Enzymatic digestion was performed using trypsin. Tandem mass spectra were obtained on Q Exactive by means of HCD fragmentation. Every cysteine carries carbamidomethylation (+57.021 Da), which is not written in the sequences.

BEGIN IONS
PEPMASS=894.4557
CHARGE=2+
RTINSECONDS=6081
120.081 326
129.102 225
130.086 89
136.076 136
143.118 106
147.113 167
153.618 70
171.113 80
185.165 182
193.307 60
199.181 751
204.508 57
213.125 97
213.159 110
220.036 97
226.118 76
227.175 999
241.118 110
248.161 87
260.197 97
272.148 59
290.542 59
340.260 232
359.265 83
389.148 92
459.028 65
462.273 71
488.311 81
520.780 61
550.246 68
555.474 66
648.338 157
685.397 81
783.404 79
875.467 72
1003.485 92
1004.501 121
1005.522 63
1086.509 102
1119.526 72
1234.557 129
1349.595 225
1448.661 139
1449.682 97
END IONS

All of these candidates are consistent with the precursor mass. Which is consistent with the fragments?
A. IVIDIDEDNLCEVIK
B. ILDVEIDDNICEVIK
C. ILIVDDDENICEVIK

Answer: C
b and y ions matched: 9 for A, 7 for B and 13 for C.

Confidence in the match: high, 99%
Peak identities: 147.11 y1 +K; 260.20 y2 +I; 359.27 y3 +V; 488.31 y4 +E; 648.34 y5 +C; 875.47 y7 +NI; 1004.50 y8 +E; 1119.53 y9 +D; 1234.56 y10 +D; 1349.60 y11 +D; 1448.66 y12 +V; 227.18 b2 +IL; 340.26 b3 +I; 129.10 y1-H2O; 130.09 y1-NH3; 199.18 a2; 185.17 int. IV-CO; 213.16 int. IV; 389.15 int. CEV